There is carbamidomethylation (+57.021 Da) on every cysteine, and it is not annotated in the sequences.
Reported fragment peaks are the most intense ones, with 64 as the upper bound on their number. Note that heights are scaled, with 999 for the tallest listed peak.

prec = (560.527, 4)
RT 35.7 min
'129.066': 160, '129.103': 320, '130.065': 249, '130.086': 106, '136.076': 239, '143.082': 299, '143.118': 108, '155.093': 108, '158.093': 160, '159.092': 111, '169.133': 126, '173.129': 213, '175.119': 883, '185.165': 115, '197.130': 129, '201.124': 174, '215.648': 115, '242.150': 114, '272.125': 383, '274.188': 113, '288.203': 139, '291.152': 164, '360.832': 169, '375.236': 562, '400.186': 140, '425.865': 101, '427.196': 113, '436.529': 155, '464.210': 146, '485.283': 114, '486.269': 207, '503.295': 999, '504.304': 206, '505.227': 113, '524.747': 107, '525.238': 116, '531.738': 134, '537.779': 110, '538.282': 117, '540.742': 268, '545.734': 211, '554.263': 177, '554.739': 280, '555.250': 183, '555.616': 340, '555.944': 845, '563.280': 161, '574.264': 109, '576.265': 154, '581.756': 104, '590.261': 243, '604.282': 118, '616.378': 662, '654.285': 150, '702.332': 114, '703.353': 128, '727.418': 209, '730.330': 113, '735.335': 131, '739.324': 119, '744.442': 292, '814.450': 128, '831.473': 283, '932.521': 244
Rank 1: HWREW[Dioxidation]GSHAQTSQIQSIR - 40%; alternatively HW[Dioxidation]REWGSHAQTSQIQSIR - 40%
The fragments leave the site open.
Source protein: Beta-crystallin A3 (CRYBA1, P05813); Taxon: Homo sapiens
Ions assigned (first sequence):
'129.066': 160 (unknown), '129.103': 320 (unknown), '130.065': 249 (unknown), '130.086': 106 (unknown), '136.076': 239 (unknown), '143.082': 299 (unknown), '143.118': 108 (unknown), '155.093': 108 (unknown), '158.093': 160 (y1-NH3), '159.092': 111 (W immonium), '169.133': 126 (unknown), '173.129': 213 (SI-CO internal), '175.119': 883 (y1), '185.165': 115 (unknown), '197.130': 129 (unknown), '201.124': 174 (SI internal), '215.648': 115 (unknown), '242.150': 114 (QI internal), '272.125': 383 (unknown), '274.188': 113 (unknown), '288.203': 139 (y2), '291.152': 164 (unknown), '360.832': 169 (unknown), '375.236': 562 (y3), '400.186': 140 (unknown), '425.865': 101 (unknown), '427.196': 113 (unknown), '436.529': 155 (b10³⁺), '464.210': 146 (unknown), '485.283': 114 (y4-H2O), '486.269': 207 (y4-NH3), '503.295': 999 (y4), '504.304': 206 (unknown), '505.227': 113 (unknown), '524.747': 107 (unknown), '525.238': 116 (unknown), '531.738': 134 (unknown), '537.779': 110 (unknown), '538.282': 117 (unknown), '540.742': 268 (unknown), '545.734': 211 (b8-H2O²⁺), '554.263': 177 (unknown), '554.739': 280 (b8²⁺), '555.250': 183 (unknown), '555.616': 340 (unknown), '555.944': 845 (unknown), '563.280': 161 (unknown), '574.264': 109 (unknown), '576.265': 154 (unknown), '581.756': 104 (unknown), '590.261': 243 (b9²⁺), '604.282': 118 (unknown), '616.378': 662 (y5), '654.285': 150 (b10²⁺), '702.332': 114 (unknown), '703.353': 128 (unknown), '727.418': 209 (y6-NH3), '730.330': 113 (unknown), '735.335': 131 (unknown), '739.324': 119 (b12-H2O²⁺), '744.442': 292 (y6), '814.450': 128 (y7-NH3), '831.473': 283 (y7), '932.521': 244 (y8)

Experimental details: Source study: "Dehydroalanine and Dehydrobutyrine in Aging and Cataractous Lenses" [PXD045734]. organism=Homo sapiens. Sample conditions: material: lens fiber cells; extract: urea-insoluble fraction; lens region: cortex. The peptides result from digestion with trypsin. Peptides were fragmented with HCD and the spectra were recorded on Q Exactive.